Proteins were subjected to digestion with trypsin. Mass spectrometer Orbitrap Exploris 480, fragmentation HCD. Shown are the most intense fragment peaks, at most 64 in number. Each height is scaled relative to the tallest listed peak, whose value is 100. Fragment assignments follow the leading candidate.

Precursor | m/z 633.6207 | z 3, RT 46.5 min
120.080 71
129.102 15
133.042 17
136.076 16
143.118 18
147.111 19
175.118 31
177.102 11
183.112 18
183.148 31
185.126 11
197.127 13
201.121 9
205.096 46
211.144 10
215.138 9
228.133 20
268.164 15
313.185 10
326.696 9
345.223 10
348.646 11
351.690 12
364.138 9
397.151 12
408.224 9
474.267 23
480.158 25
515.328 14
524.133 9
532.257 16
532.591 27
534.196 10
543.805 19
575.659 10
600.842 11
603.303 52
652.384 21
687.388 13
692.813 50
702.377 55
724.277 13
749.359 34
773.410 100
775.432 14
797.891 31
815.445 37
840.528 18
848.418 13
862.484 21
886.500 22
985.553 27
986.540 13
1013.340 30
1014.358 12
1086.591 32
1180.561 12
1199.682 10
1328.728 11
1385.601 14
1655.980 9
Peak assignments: 120.080 (imm. F); 133.042 (imm. C(cam)); 175.118 (y1); 345.223 (y3); 351.690 (y6 2+); 474.267 (y4); 480.158 (b4); 534.196 (internal PFC(+57.02)E); 603.303 (y5); 702.377 (y6); 724.277 (b6); 773.410 (y7); 886.500 (y8); 1013.340 (b8)
Proposed peptide: M(+15.99)SMNPFC(+57.02)EIAVEEAVR [0.55]; MSM(+15.99)NPFC(+57.02)EIAVEEAVR [0.40]
The site of the modification is ambiguous.